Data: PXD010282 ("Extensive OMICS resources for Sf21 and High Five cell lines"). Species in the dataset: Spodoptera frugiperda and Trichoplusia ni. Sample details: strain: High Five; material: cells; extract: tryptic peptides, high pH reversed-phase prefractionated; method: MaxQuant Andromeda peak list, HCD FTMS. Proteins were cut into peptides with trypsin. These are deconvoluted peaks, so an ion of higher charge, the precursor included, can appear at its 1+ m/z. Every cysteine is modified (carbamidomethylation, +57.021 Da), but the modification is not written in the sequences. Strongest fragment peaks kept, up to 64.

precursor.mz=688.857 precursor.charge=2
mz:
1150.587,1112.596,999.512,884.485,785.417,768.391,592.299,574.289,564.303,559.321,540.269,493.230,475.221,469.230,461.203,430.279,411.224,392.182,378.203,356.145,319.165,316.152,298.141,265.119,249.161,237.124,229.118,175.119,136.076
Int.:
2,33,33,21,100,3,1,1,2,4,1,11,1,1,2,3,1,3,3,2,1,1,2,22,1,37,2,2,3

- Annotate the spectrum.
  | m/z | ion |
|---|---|
| 175.12 | y1 +R |
| 430.28 | y4 +LAA |
| 559.32 | y5 +E |
| 785.42 | y7 +PE |
| 884.49 | y8 +V |
| 999.51 | y9 +D |
| 1112.60 | y10 +L |
| 265.12 | b2 +TY |
| 378.20 | b3 +L |
| 493.23 | b4 +D |
| 592.30 | b5 +V |
| 768.39 | y7-NH3 |
| 475.22 | b4-H2O |
| 574.29 | b5-H2O |
| 237.12 | a2 |
| 564.30 | a5 |
| 229.12 | internal-LD |
| 356.15 | internal-PEE |
| 392.18 | internal-YLD |
| 469.23 | internal-PEEL |
| 540.27 | internal-PEELA |
| 136.08 | Y immonium |

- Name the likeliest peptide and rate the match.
  TYLDVPEELAAR
Confidence: high, 99%

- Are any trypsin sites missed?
  None were missed.

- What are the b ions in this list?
  b2, b3, b4 and b5.

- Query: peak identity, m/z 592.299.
  The peak at m/z 592.299 belongs to b5, i.e. the first 5 residues (TYLDV), charge 1+.

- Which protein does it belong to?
  Protein FAM151B isoform X1 (LOC113497457, A0A7E5VWZ6, Trichoplusia ni), residues 257 to 268.